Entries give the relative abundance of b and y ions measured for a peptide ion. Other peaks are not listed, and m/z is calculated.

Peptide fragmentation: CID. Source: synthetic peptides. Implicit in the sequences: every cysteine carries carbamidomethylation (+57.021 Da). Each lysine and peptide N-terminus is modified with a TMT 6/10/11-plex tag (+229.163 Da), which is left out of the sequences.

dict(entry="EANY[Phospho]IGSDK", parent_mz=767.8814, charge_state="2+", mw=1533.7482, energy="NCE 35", mz=np.array([359.213,376.276,430.250,491.303,496.239,544.293,553.260,578.335,635.356,748.440,787.323,900.407,957.428,991.470,1044.460,1105.513,1159.487,1176.550]), height=np.array([31,95,16,9,1,15,2,15,33,28,21,28,14,9,4,16,100,28]), label=["b1","y1","b2","y2","y6^2","b3","y7^2","y3","y4","y5","b4","b5","b6","y6","b7","y7","b8","y8"])

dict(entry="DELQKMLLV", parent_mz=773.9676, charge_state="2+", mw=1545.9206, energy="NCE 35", mz=np.array([345.197,474.240,536.824,537.351,587.324,602.344,658.886,715.382,832.553,960.611,1072.640,1073.695,1202.738,1203.681]), height=np.array([5,6,12,4,3,51,100,89,5,3,1,6,4,3]), label=["b1","b2","b5^2","y7^2","b3","b6^2","b7^2","b4","y5","y6","b5","y7","y8","b6"])

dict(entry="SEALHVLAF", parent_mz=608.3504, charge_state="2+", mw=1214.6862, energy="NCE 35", mz=np.array([350.207,384.216,433.750,490.292,517.282,525.811,586.335,630.366,767.425,866.493]), height=np.array([1,46,66,67,3,100,4,8,6,5]), label=["y3","b5^2","b6^2","b7^2","b3","b8^2","y5","b4","b5","b6"])

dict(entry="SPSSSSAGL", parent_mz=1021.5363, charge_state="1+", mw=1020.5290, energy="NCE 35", mz=np.array([317.202,347.193,434.225,501.287,521.257,588.319,608.289,675.351,705.341,762.383,833.420,890.442]), height=np.array([13,1,2,11,5,15,1,23,100,48,73,48]), label=["b1","y4","y5","b3","y6","b4","y7","b5","y8","b6","b7","b8"])

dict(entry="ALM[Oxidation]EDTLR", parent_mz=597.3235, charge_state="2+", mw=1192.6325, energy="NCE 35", mz=np.array([175.119,288.203,301.207,389.251,390.681,414.291,504.278,561.327,633.320,690.369,780.356,805.396,893.440,906.444,1019.528]), height=np.array([6,3,8,100,14,5,20,3,3,12,3,66,5,8,11]), label=["y1","y2","b1","y3","y6^2","b2","y4","b3","y5","b4","y6","b5","y7","b6","b7"])

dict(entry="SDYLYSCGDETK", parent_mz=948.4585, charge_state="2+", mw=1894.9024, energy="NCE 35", mz=np.array([317.202,376.276,432.229,477.323,594.774,595.292,606.366,708.377,721.393,778.414,790.361,871.440,938.445,958.472,1025.477,1118.503,1175.524,1188.540,1290.551,1301.625,1419.594,1464.688,1520.641,1579.715]), height=np.array([4,16,74,26,2,35,88,53,6,22,2,59,9,5,63,10,8,53,100,25,15,61,6,9]), label=["b1","y1","b2","y2","y8^2","b3","y3","b4","y4","y5","y11^2","b5","y6","b6","y7","b7","b8","y8","b9","y9","b10","y10","b11","y11"])

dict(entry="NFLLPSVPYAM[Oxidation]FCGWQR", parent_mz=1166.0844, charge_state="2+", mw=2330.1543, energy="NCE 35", mz=np.array([344.213,489.257,491.282,546.278,604.366,706.309,717.450,814.502,853.377,901.534,1000.603,1071.450,1234.513,1260.719,1331.756,1430.634,1517.666,1614.719,1727.803,1840.887,1842.912,1987.956]), height=np.array([5,1,26,2,59,2,100,2,3,8,22,1,1,2,38,3,2,69,10,4,1,2]), label=["b1","y3","b2","y4","b3","y5","b4","b5","y6","b6","b7","y8","y9","b9","b10","y11","y12","y13","y14","y15","b14","y16"])

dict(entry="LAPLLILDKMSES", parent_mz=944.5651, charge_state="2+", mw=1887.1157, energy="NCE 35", mz=np.array([343.254,414.291,576.313,624.428,718.486,737.512,784.007,810.423,827.523,850.596,892.044,925.450,963.680,1038.534,1078.707,1151.618,1264.702,1545.876]), height=np.array([53,2,2,5,22,14,33,69,25,24,100,17,8,23,49,13,3,30]), label=["b1","b2","y8^2","b4","b9^2","b5","b10^2","y5","b11^2","b6","b12^2","y6","b7","y7","b8","y8","y9","y12"])

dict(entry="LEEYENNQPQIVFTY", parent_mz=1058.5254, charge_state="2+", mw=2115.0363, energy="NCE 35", mz=np.array([430.197,472.297,529.266,601.339,642.350,764.403,770.408,867.461,893.445,995.520,1007.488,1109.563,1121.531,1223.605,1249.590,1346.643,1352.648,1474.701,1587.785,1686.854,1773.797]), height=np.array([10,2,6,3,3,5,1,42,8,9,7,2,9,3,100,2,2,5,21,22,1]), label=["y3","b2","y4","b3","y5","b4","y6","y7","b5","y8","b6","y9","b7","y10","b8","b9","y11","b10","b11","b12","y14"])